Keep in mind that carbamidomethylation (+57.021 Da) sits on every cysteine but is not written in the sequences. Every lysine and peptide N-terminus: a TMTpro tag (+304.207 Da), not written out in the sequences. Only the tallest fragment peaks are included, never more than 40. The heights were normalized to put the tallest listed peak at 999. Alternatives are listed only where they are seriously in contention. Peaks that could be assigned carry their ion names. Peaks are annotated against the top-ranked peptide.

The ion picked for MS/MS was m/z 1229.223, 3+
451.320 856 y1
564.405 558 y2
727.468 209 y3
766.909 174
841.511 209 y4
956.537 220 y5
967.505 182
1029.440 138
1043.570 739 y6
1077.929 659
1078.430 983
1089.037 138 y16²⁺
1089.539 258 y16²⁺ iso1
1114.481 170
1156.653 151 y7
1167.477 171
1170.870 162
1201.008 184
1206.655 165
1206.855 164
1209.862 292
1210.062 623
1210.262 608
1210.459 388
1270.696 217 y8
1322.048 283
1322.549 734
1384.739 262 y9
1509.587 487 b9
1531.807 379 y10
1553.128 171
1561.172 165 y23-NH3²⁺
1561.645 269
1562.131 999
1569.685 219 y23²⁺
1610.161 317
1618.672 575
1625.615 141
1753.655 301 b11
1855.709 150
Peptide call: ENNCEY(ph)TDVDETSNVFNNLSDNYIK (70%) / ENNCEYT(ph)DVDETSNVFNNLSDNYIK (25%)
The peaks do not settle the modification site.
From protein: J domain-containing protein (PF3D7_1142100, Q8IHU4)
Measured neutral mass: 3684.647 Da

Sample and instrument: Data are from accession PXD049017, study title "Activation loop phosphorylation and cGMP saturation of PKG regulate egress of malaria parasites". The origin of the sample is Plasmodium falciparum 3D7. Conditions of this sample: strain: 3D7; material: schizonts; treatment: compound 2 for 2 h then washout for 15 min; extract: phosphopeptides (SMOAC TiO2 and Fe-NTA), high pH reversed-phase fraction; tmt mix: PKG-GFP control, pkg T695A and pkg T695E lines (rapamycin treated), 3 biological x 2 technical replicates; fraction: 4. Peptides were generated by digestion with trypsin. Instrument = Orbitrap Eclipse; fragmentation = CID.